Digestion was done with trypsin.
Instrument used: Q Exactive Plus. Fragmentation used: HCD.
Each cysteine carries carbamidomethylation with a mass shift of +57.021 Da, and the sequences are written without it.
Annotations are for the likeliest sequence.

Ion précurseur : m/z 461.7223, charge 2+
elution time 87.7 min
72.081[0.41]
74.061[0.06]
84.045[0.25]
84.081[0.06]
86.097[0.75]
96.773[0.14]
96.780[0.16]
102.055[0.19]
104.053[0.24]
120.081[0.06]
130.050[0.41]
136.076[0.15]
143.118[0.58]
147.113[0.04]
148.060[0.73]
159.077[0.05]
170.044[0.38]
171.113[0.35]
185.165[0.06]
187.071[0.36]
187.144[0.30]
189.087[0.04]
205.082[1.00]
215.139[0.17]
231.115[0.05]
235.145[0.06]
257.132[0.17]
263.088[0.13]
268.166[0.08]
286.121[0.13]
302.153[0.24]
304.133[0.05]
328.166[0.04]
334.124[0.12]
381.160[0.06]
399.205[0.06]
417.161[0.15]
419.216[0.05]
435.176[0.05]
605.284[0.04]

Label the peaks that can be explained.
205.082  y2
86.097  immonium L/I
148.060  y1
143.118  a2
72.081  immonium V
130.050  y1-H2O
187.071  y2-H2O
171.113  b2
187.144  internal TL-CO
84.045  immonium E-H2O
302.153  b3
104.053  immonium M
102.055  immonium E
215.139  internal TL
286.121  internal MAT-H2O
263.088  internal MM
334.124  internal MMA
74.061  immonium T
231.115  internal VM
435.176  internal MMAT
419.216  y4
304.133  internal MAT
605.284  b6

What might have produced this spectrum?
AVMMATLGE - confident, 99%

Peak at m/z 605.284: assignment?
Peak m/z 605.284 -> b6: the first 6 residues (AVMMAT), charge 1+.

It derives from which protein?
Ornithine carbamoyltransferase subunit F (argF, P06960, Escherichia coli), residues 326 to 334.

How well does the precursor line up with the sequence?
The error is +0.1 ppm, given a calculated m/z of 461.7223.

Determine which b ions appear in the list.
b2, b3 and b6.